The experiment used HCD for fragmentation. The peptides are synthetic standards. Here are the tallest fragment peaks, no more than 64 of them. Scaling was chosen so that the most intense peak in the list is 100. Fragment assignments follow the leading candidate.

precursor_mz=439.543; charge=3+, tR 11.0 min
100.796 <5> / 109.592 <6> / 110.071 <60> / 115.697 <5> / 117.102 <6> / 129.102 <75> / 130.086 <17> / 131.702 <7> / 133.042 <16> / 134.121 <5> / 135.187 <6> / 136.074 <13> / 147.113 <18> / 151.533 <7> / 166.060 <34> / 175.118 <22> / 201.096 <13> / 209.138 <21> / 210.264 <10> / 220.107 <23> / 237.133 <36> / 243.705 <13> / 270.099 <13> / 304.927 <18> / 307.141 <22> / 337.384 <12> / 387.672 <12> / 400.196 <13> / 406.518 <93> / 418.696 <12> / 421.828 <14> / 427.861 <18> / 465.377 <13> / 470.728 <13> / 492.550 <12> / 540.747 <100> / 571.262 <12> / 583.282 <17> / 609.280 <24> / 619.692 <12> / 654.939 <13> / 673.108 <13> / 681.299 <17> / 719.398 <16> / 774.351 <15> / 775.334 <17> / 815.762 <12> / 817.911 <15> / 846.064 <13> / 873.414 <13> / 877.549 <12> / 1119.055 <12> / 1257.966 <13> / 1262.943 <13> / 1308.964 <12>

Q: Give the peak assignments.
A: y1 +K 147.113; y2 +C(cam) 307.141; y5 +PYN 681.299; y9²⁺ 540.747; y10²⁺ +H 609.280; y10³⁺ 406.518; b2 +VH 237.133; y1-H2O 129.102; y1-NH3 130.086; a2 209.138; imm. H 110.071; imm. C(cam) 133.042; imm. Y 136.074

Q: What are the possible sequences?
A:
1. VHGGERPYNC(cam)K (confident, 99%)